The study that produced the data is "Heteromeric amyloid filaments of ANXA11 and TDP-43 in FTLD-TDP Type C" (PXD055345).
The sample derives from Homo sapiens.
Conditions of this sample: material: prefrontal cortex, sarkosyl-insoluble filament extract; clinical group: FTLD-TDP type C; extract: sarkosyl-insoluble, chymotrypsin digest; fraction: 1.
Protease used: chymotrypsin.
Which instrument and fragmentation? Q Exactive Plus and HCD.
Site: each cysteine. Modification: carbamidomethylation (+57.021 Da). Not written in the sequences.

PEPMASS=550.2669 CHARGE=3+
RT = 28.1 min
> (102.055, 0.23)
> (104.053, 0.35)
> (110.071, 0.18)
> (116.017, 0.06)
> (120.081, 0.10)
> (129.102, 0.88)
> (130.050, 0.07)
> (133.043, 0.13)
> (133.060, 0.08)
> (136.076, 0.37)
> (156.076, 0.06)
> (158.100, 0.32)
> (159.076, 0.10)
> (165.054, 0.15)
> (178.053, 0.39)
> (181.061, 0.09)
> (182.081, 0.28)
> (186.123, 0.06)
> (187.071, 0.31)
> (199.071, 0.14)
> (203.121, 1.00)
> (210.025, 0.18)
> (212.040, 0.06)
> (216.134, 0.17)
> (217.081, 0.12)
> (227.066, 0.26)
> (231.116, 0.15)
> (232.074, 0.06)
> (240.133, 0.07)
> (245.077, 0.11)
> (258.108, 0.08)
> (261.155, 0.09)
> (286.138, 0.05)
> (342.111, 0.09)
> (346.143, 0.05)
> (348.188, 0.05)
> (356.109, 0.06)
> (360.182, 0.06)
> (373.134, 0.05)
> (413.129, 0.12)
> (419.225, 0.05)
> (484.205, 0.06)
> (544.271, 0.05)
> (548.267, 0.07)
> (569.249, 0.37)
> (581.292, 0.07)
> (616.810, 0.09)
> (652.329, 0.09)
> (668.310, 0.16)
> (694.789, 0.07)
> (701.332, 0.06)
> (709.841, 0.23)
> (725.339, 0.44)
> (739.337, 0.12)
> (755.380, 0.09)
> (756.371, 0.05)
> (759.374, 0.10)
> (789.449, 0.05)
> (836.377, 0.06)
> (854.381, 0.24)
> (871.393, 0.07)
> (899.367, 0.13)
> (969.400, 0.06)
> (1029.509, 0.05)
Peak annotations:
ion	m/z
y1 +N	133.060
y2 +K	261.155
y3 +S	348.188
y4 +A	419.225
y5 +E	548.267
y7 +KI	789.449
y10^2 +DQE	581.292
y11^2 +A	616.810
y12^2 +A	652.329
y13^2 +D	709.841
y14^2 +V	759.374
b2 +MV	231.116
b3 +D	346.143
y13-NH3^2	701.332
a2	203.121
int. DAA	258.108
int. VDA	286.138
int. DQE	373.134
E immonium	102.055
M immonium	104.053
Best candidate: MVDAADQEKIEASKN
Confidence: secure
Runners-up: none in contention
PTMs: none | Elemental formula: C67H113N19O27S | Theoretical neutral mass: 1647.7774 Da | Share of listed intensity explained: 30% | Backbone bonds with an ion: 11 of 14 | Protein match: ADP-ribosylation factor-like protein 8A (ARL8A, Q96BM9) | Position in protein: 95-109 | Organism: Homo sapiens